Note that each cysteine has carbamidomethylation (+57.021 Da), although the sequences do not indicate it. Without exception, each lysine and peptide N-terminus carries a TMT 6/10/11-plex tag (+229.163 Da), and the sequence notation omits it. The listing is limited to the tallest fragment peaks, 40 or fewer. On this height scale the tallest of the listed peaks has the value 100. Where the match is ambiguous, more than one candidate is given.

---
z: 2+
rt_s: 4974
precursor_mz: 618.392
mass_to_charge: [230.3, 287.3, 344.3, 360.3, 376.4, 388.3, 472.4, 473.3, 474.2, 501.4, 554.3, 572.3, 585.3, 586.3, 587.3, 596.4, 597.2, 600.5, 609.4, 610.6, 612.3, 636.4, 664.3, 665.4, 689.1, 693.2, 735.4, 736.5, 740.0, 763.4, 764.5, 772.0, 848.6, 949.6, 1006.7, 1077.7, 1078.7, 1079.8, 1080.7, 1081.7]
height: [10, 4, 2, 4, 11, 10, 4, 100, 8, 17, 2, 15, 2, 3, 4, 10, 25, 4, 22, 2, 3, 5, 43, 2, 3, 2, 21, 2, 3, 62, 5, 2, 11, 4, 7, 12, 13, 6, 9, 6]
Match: GTLYVPK (prob. 0.99)
Modifications: only the fixed ones
Chemical formula: C53[13C]8H100N10[15N]2O14
Intensity explained: 71%
Cleavages seen: 6 of 6
Organism: Paratrimastix pyriformis
Stretches of unproven order: none
Labelled peaks:
m/z 376.4: y1+
m/z 572.3: y3+
m/z 735.4: y4+
m/z 848.6: y5+
m/z 949.6: y6+
m/z 287.3: b1+
m/z 388.3: b2+
m/z 501.4: b3+
m/z 664.3: b4+
m/z 763.4: b5+
m/z 554.3: y3-H2O+
m/z 360.3: a2+
m/z 636.4: a4+
m/z 473.3: y2+ or a3+
m/z 609.4: parent-H2O++
m/z 665.4: b4+ 13C
m/z 736.5: y4+ 13C
m/z 764.5: b5+ 13C

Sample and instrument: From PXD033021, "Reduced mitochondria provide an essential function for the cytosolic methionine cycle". The sample under study is from Paratrimastix pyriformis. Differential centrifugation fractions (9 pellets plus cytosol); SP3 trypsin digestion; TMT10plex labelling; pooled and high-pH reversed-phase fractionated into 8 fractions; nanoLC on 50 cm EASY-Spray column, Orbitrap Fusion SPS-MS3. Sample conditions: material: cells; tmt channels: differential centrifugation subcellular fractions (LOPIT). Digestion of the proteins employed trypsin. Spectra were recorded on Orbitrap Fusion using CID fragmentation. Fragments were measured at unit resolution, so match them within 0.5 m/z.